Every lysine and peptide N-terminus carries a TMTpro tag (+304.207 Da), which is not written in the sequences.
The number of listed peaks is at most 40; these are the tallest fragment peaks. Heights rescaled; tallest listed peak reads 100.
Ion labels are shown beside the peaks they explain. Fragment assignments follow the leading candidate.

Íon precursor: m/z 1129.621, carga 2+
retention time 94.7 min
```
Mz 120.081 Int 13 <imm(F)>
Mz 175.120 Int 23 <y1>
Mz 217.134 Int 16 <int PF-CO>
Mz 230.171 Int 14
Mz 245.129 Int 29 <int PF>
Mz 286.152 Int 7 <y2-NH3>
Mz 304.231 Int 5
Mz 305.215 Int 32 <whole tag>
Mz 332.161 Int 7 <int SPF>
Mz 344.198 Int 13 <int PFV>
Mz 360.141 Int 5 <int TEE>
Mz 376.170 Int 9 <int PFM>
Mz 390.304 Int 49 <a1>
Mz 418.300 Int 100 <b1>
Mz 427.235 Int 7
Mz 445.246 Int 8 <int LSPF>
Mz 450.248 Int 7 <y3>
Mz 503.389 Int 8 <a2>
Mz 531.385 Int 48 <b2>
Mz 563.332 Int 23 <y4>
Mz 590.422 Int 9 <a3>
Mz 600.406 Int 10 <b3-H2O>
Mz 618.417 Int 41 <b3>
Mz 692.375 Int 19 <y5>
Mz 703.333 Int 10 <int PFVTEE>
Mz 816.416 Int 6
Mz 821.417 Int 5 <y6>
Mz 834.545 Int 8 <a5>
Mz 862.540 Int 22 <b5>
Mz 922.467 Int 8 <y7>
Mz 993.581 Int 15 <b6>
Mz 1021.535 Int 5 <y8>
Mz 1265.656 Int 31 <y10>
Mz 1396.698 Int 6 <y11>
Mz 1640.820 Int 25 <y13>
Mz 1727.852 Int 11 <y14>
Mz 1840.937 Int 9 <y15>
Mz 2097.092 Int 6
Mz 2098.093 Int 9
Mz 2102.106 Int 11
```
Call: LLSPFMPFVTEELFQR [almost certain, 99%]
Modified residues: only the fixed ones | Chemical formula: C101[13C]7H165N21[15N]2O27S | Backbone bonds with an ion: 12 of 15 | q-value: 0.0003 | Taxon: Mus musculus | Order not shown by the fragments: P4-F5, P7-F8, F14-Q15

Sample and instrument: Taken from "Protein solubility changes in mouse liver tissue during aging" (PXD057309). The sample was sourced from Mus musculus. Conditions of this sample: run type: fraction series; material: liver; fraction: 22. The proteins underwent trypsin digestion. The instrument was Orbitrap Exploris 480, and the fragmentation method was HCD.